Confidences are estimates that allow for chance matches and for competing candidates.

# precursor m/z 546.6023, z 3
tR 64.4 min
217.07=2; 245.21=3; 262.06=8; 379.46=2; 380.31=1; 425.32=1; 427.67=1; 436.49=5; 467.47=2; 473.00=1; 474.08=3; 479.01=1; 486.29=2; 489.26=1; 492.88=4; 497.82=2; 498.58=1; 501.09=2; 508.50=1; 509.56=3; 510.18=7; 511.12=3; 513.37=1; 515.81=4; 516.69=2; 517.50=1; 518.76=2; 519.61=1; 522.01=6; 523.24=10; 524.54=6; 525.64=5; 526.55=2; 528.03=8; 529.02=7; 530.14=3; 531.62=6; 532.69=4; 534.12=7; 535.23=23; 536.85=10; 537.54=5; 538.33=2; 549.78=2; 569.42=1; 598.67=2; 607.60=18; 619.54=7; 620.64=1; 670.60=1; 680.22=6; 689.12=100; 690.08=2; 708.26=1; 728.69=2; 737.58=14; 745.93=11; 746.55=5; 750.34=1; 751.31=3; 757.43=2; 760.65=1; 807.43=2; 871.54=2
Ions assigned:
262.06	b2
436.49	y8 2+
492.88	y9 2+
523.24	b4-NH3
535.23	b9 2+
607.60	y11 2+
689.12	y12 2+
737.58	b13-H2O 2+ or y13-NH3 2+
745.93	y13 2+
Putative peptide: FNYDNLNSTHLTAK 99%
Elemental formula: C72H108N20O24 | Calculated monoisotopic mass: 1636.7845 Da | Error: +0.3 ppm | Intensity explained: 54% | Bond coverage: 6 of 13 | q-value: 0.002 | Source protein: Protein PSP1 (PSP1, P50896) | Location: 275-288 | Protein's organism: Saccharomyces cerevisiae | Order taken from the database: D4-N5, N7-T9, H10-K14

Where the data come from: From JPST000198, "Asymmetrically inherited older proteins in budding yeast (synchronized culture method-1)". The biological material was derived from Saccharomyces cerevisiae. The sample: material: daughter cells; treatment: alpha-factor synchronization; time: one cell cycle after G1 release; fraction: fraction 15. Proteolytic enzyme: trypsin. Data were collected on LTQ Orbitrap. Fragment masses are of low resolution, good to about 0.5 m/z.